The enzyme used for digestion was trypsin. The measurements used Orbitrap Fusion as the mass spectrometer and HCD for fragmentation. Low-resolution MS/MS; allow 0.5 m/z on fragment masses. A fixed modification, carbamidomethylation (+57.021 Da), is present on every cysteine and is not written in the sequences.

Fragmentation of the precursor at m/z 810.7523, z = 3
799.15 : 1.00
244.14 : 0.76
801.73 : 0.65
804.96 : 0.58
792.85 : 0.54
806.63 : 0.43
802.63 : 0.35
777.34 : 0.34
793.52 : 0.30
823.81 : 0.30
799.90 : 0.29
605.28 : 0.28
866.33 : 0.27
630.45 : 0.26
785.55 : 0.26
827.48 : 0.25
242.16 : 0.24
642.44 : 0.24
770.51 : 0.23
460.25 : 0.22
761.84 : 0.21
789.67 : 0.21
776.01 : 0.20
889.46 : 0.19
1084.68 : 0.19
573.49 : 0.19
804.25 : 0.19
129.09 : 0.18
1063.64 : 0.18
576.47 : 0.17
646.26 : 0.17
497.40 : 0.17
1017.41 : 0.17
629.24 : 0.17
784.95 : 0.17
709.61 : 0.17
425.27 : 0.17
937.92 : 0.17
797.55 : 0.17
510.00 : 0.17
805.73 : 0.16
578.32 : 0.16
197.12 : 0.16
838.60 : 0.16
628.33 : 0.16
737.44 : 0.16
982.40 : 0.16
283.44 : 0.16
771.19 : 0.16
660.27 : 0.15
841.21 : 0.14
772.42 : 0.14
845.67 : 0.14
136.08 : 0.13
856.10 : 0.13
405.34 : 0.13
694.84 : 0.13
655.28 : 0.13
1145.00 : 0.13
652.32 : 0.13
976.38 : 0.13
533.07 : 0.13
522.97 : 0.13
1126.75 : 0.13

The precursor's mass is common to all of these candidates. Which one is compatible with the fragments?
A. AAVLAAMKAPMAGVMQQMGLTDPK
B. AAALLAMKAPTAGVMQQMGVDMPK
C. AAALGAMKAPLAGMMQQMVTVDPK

A, namely AAVLAAMKAPMAGVMQQMGLTDPK. Matches among the b and y ions: 15 for A, 8 for B and 7 for C.

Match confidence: high, 99%
Peak labels:
mz,ion
244.14,y2 +PK
460.25,y4 +TD
630.45,y6 +GL
889.46,y8 +QM
1017.41,y9 +Q
242.16,b3 +AAV
497.40,b6 +LAA
628.33,b7 +M
827.48,b9 +KA
1126.75,b12 +PMA
129.09,y1-H2O
793.52,y15-H2O 2+
804.96,precursor-H2O 3+